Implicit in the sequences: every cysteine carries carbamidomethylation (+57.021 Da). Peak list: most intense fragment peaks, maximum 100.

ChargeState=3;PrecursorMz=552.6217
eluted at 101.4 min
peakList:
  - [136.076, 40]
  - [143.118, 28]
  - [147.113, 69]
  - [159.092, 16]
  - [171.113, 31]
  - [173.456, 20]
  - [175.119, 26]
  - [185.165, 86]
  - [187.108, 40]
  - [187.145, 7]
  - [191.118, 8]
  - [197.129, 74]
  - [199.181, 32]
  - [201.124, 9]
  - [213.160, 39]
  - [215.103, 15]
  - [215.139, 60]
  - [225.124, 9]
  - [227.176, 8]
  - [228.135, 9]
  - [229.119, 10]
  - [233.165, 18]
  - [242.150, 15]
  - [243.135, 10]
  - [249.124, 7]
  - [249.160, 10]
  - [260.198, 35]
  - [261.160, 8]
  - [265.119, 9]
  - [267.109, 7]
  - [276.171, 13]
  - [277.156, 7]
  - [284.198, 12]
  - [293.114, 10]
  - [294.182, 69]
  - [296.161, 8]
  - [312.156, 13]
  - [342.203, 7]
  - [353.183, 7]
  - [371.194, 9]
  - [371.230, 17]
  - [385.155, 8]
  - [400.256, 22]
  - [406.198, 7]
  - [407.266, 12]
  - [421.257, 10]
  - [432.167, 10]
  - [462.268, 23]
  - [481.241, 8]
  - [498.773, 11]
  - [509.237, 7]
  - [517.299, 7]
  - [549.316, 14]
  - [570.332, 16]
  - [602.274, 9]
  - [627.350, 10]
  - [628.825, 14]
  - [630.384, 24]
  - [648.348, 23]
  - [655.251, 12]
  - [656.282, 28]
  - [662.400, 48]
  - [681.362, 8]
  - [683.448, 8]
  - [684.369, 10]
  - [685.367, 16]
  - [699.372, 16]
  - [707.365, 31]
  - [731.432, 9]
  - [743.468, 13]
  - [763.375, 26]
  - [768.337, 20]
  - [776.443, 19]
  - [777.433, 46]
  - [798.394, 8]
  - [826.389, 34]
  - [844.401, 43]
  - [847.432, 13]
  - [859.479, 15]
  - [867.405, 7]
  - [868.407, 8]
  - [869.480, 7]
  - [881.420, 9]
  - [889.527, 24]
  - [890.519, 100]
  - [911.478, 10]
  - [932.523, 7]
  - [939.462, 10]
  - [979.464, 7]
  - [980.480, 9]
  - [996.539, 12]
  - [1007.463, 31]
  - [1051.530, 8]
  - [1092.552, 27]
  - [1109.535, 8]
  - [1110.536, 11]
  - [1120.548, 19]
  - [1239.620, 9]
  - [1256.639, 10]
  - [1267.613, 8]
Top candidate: EICDRLGIEYIFK
How sure: high
Modified residues: only the fixed ones
Chemical formula: C75H118N18O22S
Precursor error: +2.6 ppm
Explained intensity: 26%
Protein match: 2-dehydro-3-deoxyphosphooctonate aldolase (kdsA, Q8RE91)
Residues: 46-58
Organism: Fusobacterium nucleatum
Order not shown by the fragments: E1-I2, D4-L6
Assigned peaks: y1 = 147.113 | y2 = 294.182 | y3 = 407.266 | y4 = 570.332 | y5 = 699.372 | y7 = 869.480 | y10^2 = 627.350 | y11^2 = 707.365 | b2 = 243.135 | b7 = 844.401 | y2-H2O = 276.171 | y2-NH3 = 277.156 | y5-H2O = 681.362 | b2-H2O = 225.124 | b3-H2O = 385.155 | b5-H2O = 656.282 | b7-H2O = 826.389 | a2 = 215.139 | internal IEY = 406.198 | internal CDR = 432.167 | immonium Y = 136.076
Apparently also in the isolation window: IGIIGAMHEEIVELK (3+, m/z 551.31): b2 = 171.113 | y2 = 260.198 | b3 = 284.198 | y7 = 859.479 | y8 = 996.539 | b10 = 1051.530

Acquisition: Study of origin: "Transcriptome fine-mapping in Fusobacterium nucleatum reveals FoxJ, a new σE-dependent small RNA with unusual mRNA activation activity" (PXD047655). Sample organism: Fusobacterium nucleatum subsp. nucleatum ATCC 23726. Experimental condition: strain: ATCC 23726; material: cells; genome: NZ_CP028109.1. The digestion used trypsin. The mass spectrometer used was Orbitrap Fusion, with HCD as the fragmentation method.